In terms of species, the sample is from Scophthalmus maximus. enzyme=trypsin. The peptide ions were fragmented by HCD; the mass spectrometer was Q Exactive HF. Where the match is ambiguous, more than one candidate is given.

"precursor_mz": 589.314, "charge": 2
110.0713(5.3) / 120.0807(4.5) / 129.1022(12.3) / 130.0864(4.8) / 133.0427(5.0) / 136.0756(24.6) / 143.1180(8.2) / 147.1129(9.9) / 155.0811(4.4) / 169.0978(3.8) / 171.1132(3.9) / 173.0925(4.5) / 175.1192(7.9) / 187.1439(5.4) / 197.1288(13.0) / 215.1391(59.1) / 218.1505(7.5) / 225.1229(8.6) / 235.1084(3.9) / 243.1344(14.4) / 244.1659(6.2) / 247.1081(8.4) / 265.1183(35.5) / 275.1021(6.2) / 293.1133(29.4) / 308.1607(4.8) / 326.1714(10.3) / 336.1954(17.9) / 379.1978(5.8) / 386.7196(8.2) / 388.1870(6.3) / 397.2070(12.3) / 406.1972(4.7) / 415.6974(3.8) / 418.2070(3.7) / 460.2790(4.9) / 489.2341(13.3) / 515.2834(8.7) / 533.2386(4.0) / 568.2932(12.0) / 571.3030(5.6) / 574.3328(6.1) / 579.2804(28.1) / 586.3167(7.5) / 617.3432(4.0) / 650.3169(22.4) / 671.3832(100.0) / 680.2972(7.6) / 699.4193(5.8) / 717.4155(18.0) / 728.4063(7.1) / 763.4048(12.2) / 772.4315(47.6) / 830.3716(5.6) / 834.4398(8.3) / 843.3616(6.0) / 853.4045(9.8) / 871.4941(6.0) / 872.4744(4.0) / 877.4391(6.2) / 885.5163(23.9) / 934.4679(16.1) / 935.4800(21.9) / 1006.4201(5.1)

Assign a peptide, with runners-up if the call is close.
#1 EYITPAQISR, probability 98%

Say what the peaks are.
136.08 → imm(Y)
169.10 → internal PA
175.12 → y1
187.14 → internal IT-CO
197.13 → internal IT-H2O
215.14 → internal IT
265.12 → a2
275.10 → b2-H2O
293.11 → b2
336.20 → y6++
386.72 → y7++
388.19 → b3-H2O
406.20 → b3
489.23 → b4-H2O
574.33 → y5
671.38 → y6
772.43 → y7
885.52 → y8
Probably mixed in: ELGC(cam)GTVLEAK, charge 2, m/z 588.80; its peaks: y1 147.11, y2 218.15, b2 243.13, y4 460.28, y7 717.42, y8 877.44, y9 934.47